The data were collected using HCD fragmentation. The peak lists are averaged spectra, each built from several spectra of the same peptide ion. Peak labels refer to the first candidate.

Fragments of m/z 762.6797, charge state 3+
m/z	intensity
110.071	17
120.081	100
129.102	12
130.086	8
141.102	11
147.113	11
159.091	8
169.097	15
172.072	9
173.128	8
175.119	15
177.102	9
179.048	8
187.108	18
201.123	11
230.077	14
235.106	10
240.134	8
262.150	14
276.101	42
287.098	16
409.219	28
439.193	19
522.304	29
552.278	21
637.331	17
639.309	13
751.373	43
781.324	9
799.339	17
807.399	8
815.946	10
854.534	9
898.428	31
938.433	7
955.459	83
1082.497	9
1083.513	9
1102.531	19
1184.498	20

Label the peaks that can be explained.
120.081: imm. F, 751.373: y_6, 522.304: y_4, 409.219: y_3, 552.278: b_5, 1184.498: b_11, 439.193: b_4, 1102.531: y_9, 187.108: a_2, 637.331: y_5, 110.071: imm. H, 799.339: b_7, 287.098: int. GND, 175.119: y_1, 230.077: int. ND, 262.150: y_2, 639.309: b_6, 201.123: int. IS, 235.106: int. FS, 781.324: b_7-H2O, 172.072: int. GN, 173.128: int. IS-CO, 938.433: y_8-NH3

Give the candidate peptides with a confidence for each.
DVSHISC(cam)VGNDFGFNDIFSR - 99%

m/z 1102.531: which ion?
The ion observed at m/z 1102.531 is y_9. It represents the last 9 residues (FGFNDIFSR), charge 1+.